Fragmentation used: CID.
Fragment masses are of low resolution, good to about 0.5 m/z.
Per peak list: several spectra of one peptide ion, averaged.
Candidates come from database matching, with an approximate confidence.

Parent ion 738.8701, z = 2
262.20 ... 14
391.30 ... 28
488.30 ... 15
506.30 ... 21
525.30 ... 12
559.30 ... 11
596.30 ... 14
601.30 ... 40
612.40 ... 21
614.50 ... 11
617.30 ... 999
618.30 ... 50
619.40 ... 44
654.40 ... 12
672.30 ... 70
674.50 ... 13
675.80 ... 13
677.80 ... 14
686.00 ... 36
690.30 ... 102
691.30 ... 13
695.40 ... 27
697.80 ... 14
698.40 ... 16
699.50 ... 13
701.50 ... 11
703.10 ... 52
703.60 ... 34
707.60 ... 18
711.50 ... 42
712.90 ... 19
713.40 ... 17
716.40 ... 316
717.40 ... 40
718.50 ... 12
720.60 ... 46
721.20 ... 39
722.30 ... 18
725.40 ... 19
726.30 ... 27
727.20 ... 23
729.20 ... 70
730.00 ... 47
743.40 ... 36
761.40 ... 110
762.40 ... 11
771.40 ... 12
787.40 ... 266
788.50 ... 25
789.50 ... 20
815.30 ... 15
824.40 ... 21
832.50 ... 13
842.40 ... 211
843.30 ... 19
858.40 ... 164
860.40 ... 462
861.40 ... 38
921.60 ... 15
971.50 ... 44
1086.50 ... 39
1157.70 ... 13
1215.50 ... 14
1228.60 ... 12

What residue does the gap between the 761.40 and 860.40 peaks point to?
The match is valine (V): gap 99.00, residue mass 99.07.

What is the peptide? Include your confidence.
FTAADLAAVPEESR (confident, 99%)

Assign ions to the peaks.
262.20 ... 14 [unknown]
391.30 ... 28 [unknown]
488.30 ... 15 [unknown]
506.30 ... 21 [b5]
525.30 ... 12 [unknown]
559.30 ... 11 [unknown]
596.30 ... 14 [unknown]
601.30 ... 40 [b6-H2O]
612.40 ... 21 [unknown]
614.50 ... 11 [unknown]
617.30 ... 999 [y5]
618.30 ... 50 [y5 iso1]
619.40 ... 44 [unknown]
654.40 ... 12 [unknown]
672.30 ... 70 [b7-H2O]
674.50 ... 13 [unknown]
675.80 ... 13 [unknown]
677.80 ... 14 [unknown]
686.00 ... 36 [unknown]
690.30 ... 102 [b7]
691.30 ... 13 [b7 iso1]
695.40 ... 27 [unknown]
697.80 ... 14 [unknown]
698.40 ... 16 [unknown]
699.50 ... 13 [unknown]
701.50 ... 11 [unknown]
703.10 ... 52 [unknown]
703.60 ... 34 [unknown]
707.60 ... 18 [unknown]
711.50 ... 42 [unknown]
712.90 ... 19 [unknown]
713.40 ... 17 [unknown]
716.40 ... 316 [y6]
717.40 ... 40 [y6 iso1]
718.50 ... 12 [unknown]
720.60 ... 46 [unknown]
721.20 ... 39 [unknown]
722.30 ... 18 [unknown]
725.40 ... 19 [unknown]
726.30 ... 27 [unknown]
727.20 ... 23 [unknown]
729.20 ... 70 [unknown]
730.00 ... 47 [unknown]
743.40 ... 36 [b8-H2O]
761.40 ... 110 [b8]
762.40 ... 11 [b8 iso1]
771.40 ... 12 [unknown]
787.40 ... 266 [y7]
788.50 ... 25 [y7 iso1]
789.50 ... 20 [unknown]
815.30 ... 15 [unknown]
824.40 ... 21 [unknown]
832.50 ... 13 [unknown]
842.40 ... 211 [b9-H2O]
843.30 ... 19 [b9-H2O iso1]
858.40 ... 164 [y8]
860.40 ... 462 [b9]
861.40 ... 38 [b9 iso1]
921.60 ... 15 [unknown]
971.50 ... 44 [y9]
1086.50 ... 39 [unknown]
1157.70 ... 13 [unknown]
1215.50 ... 14 [unknown]
1228.60 ... 12 [unknown]

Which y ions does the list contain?
y5, y6, y7, y8 and y9.

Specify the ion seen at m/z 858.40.
The ion at m/z 858.40 is y8, corresponding to the last 8 residues (AAVPEESR), charge 1+.

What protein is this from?
Polyadenylate-binding protein, cytoplasmic and nuclear (pab1, P31209), residues 572 to 585.

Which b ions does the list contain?
b5, b7, b8 and b9.